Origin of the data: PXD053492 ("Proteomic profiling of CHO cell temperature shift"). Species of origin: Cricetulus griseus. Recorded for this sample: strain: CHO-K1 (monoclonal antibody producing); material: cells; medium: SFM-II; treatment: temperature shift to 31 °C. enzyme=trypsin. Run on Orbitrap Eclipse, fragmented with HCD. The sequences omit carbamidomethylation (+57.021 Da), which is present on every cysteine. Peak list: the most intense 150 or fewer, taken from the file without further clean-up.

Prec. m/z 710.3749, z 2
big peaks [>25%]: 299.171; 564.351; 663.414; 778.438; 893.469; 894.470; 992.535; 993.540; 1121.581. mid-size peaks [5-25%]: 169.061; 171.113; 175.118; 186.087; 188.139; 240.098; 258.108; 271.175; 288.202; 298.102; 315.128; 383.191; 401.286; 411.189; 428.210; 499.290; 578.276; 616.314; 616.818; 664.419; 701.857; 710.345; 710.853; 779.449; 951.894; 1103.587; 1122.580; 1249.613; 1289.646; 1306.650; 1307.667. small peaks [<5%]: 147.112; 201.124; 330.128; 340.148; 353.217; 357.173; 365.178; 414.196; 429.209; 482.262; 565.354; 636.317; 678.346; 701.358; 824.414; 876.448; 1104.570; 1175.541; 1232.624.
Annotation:
y1	175.118
y2	288.202
y3	401.286
y4	564.351
y5	663.414
y6	778.438
y7	893.469
y8	992.535
y9	1121.581
y11	1306.650
b2	171.113
b3	299.171
b4	428.210
y7-NH3	876.448
y9-H2O	1103.587
y9-NH3	1104.570
y10-NH3	1232.624
y10-H2O^2	616.314
y11-NH3	1289.646
b4-NH3	411.189
a3	271.175
p-H2O^2	701.358
p-NH3^2	701.857
internal-GQ	186.087
internal-QE-H2O	240.098
internal-QE	258.108
internal-GQE	315.128
internal-VDD	330.128
internal-QEV	357.173
internal-GQEV	414.196
b4 M+1	429.209
y4 M+1	565.354
y10-H2O^2 M+1	616.818
y5 M+1	664.419
y7 M+1	894.470
y8 M+1	993.540
y9 M+1	1122.580
Match: LGQEVDDVYLIR (confidence 99%)
Calculated monoisotopic mass: 1418.7405 Da; Explained intensity: 84%; Bond coverage: 11 of 11; Residues whose order the peaks leave open: none